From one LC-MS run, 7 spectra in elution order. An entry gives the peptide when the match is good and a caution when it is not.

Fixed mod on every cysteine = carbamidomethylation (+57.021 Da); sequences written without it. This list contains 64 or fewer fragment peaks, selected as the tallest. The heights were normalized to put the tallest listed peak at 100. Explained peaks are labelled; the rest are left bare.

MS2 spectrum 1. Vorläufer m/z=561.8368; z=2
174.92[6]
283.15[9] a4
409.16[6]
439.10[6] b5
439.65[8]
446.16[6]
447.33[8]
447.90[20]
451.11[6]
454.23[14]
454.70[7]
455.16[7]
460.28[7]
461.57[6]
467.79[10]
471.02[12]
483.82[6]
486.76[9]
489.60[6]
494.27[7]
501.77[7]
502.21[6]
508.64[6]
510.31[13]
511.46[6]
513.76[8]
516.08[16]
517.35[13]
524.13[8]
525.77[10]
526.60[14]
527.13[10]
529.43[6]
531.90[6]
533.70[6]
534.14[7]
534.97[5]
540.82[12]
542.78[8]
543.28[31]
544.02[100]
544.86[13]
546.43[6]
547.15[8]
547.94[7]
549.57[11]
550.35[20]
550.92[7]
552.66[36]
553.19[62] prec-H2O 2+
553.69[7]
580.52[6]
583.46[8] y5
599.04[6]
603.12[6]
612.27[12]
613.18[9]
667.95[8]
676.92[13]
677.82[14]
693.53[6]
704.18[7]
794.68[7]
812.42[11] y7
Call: GPGVQTPVIVR
Match confidence: 40%
Neutral mass: 1121.659 Da

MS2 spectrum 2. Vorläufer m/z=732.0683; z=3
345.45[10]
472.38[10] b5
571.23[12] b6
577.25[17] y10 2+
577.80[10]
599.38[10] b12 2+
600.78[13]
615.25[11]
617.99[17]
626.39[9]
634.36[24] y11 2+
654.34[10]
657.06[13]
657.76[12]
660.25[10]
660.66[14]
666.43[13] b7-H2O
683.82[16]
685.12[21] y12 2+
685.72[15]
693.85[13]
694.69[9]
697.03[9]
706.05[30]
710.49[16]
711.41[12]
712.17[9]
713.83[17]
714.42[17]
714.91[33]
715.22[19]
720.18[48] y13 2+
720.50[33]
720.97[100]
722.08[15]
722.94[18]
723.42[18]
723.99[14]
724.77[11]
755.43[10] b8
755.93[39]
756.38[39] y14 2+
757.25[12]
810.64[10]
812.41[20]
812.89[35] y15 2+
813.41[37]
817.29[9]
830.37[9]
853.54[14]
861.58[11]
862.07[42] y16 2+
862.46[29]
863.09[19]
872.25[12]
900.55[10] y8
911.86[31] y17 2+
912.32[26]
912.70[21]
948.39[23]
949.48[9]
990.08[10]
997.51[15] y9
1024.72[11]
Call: TDGVVVIAATNRPDSIEPALR
Match confidence: 98%
Modifications: none | Neutral mass: 2193.183 Da | Order taken from the database: T1-V4, D14-R21

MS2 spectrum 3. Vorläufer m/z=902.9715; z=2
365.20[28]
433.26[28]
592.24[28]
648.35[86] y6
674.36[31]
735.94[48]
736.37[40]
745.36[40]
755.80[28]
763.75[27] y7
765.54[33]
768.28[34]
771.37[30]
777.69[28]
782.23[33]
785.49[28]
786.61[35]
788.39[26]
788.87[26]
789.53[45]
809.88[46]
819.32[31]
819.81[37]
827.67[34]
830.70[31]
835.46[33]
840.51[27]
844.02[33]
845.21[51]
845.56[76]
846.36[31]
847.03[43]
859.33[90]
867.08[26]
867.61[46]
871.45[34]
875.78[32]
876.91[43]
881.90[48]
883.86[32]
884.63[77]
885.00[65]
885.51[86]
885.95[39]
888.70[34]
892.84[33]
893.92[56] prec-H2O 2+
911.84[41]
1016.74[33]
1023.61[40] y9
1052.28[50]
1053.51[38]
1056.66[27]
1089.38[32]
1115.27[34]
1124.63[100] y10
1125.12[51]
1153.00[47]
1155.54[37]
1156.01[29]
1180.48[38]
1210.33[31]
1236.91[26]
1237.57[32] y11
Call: VLNQLLTEMDGMNAKK
Match confidence: 90%
Modifications: none | Neutral mass: 1803.928 Da | Order taken from the database: V1-L5, E8-M9, G11-K16

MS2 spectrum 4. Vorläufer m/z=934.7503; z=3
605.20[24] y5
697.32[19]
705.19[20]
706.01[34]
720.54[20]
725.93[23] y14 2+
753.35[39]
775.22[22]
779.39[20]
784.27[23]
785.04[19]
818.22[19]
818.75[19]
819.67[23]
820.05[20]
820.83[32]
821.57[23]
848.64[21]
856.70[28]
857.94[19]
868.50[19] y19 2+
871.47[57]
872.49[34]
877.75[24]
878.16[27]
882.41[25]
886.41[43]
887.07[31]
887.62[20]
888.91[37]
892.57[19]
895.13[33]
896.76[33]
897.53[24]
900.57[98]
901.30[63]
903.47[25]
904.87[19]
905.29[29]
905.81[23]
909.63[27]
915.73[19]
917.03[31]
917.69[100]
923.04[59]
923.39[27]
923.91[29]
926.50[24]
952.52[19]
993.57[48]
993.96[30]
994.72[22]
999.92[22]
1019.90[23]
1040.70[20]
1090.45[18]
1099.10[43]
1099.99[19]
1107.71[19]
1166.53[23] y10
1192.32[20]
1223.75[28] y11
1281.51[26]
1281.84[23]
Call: CGTFKDETGAGGGGGGIGGPAMFDADIMR
Match confidence: 90%
Modifications: only the fixed ones | Neutral mass: 2801.229 Da | Order taken from the database: C1-A10, G16-G18, P20-D24, A25-R29

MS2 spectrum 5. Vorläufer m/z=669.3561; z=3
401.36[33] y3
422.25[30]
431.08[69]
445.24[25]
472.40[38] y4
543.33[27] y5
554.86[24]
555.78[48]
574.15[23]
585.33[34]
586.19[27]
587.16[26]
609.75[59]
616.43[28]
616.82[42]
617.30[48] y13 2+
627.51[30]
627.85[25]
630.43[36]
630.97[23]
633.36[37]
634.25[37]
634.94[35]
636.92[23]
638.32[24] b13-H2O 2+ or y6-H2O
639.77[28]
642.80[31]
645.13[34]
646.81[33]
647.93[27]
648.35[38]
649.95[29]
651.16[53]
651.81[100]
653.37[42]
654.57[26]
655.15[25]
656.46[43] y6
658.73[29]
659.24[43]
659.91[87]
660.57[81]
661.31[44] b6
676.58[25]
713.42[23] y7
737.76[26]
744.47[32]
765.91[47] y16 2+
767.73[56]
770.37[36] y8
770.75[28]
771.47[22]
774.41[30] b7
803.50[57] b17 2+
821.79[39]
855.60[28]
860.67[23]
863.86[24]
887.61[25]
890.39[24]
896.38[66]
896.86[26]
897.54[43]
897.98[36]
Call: YANQALLSGCSAGGLAAILR
Match confidence: 90%
Modifications: only the fixed ones | Neutral mass: 2005.046 Da | Order taken from the database: Y1-Q4, A5-L6, S8-A12, I18-R20

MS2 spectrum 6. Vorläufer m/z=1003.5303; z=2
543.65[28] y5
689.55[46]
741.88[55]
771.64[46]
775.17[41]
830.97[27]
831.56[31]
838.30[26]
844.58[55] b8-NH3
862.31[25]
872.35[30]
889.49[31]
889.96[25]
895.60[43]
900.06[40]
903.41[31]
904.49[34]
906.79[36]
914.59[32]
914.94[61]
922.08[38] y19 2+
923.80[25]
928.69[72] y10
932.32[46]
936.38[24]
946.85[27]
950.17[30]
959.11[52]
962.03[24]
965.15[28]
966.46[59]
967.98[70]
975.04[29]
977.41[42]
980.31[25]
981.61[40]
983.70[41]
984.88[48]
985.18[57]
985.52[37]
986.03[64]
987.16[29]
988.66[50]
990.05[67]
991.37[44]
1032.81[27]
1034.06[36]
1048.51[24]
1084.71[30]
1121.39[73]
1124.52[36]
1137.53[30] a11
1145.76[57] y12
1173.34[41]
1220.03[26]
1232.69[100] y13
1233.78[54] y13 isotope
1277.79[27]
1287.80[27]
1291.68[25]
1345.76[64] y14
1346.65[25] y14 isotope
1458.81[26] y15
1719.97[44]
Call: YANQALLSGCSAGGLAAILR
Match confidence: 90%
Modifications: only the fixed ones | Neutral mass: 2005.046 Da | Order taken from the database: A2-A5, G9-C10, S11-L15, A16-R20

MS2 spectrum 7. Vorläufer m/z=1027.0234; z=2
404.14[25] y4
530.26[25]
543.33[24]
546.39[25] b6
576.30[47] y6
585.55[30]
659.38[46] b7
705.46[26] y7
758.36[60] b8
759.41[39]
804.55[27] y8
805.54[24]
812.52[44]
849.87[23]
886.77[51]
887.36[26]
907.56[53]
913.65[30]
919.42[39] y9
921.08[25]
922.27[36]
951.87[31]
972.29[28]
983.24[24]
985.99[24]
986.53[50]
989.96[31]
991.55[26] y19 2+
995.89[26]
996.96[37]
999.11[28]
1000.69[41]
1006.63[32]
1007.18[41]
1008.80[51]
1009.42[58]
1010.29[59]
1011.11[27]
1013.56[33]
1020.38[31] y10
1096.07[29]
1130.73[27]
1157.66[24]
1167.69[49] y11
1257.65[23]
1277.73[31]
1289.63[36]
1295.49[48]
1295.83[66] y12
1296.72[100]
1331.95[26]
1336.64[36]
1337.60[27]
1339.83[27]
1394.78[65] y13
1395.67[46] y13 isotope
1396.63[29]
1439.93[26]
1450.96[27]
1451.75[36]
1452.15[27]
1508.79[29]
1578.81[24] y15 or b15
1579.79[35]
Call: AAGFQALVQFTDVETASAAR
Match confidence: 99%
Modifications: none | Neutral mass: 2052.032 Da | Order taken from the database: A2-A6, T15-A16, S17-R20

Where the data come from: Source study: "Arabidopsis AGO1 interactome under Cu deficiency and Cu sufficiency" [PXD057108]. The sample originates from Arabidopsis thaliana. The sample: strain: Col-0; material: seedlings; time: 12 days growth; extract: Strep-Tactin affinity purification of TST-AGO1 complexes. Digested with trypsin. Instrument: Orbitrap Fusion; fragmentation: CID. Fragments were measured at unit resolution, so match them within 0.5 m/z.